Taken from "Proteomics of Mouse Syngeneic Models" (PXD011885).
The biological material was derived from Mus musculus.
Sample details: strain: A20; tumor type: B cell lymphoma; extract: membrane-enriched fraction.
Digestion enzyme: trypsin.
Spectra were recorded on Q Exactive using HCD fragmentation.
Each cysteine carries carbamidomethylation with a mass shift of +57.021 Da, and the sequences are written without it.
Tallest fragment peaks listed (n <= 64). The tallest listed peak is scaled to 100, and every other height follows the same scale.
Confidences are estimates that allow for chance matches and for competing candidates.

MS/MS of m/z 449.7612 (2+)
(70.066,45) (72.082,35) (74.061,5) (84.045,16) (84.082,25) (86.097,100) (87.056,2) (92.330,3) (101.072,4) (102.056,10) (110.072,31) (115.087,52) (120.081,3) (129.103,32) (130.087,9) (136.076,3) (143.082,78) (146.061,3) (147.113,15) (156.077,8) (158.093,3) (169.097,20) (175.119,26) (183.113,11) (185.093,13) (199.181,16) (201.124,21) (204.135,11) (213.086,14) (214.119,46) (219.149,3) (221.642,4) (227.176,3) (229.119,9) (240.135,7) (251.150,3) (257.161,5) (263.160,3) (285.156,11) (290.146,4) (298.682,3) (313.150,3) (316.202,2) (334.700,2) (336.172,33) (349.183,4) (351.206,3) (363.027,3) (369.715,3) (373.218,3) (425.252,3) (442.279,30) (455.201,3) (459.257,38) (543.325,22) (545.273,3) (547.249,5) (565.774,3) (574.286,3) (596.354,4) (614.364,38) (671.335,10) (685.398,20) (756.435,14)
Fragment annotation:
m/z 143.082: b2
m/z 115.087: a2
m/z 214.119: b3
m/z 70.066: Imm-P
m/z 614.364: y6
m/z 72.082: Imm-V
m/z 442.279: y4
m/z 175.119: y1
m/z 543.325: y5
m/z 169.097: int PA
m/z 685.398: y7
m/z 756.435: y8
m/z 285.156: b4
m/z 257.161: y2-NH3
m/z 74.061: Imm-T
m/z 596.354: y6-H2O
m/z 425.252: y4-NH3
m/z 263.160: y5-H2O²⁺
m/z 158.093: y1-NH3
m/z 298.682: y6-H2O²⁺
m/z 369.715: y8-H2O²⁺
Top hit: AAAAATPAVR
Probability correct: 99%
Share of listed intensity explained: 48%; Backbone bonds with an ion: 6 of 9; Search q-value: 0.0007; Species: Mus musculus; Peptide ends: one end was not made by the enzyme; Order not fixed by the main ion series: P7-V9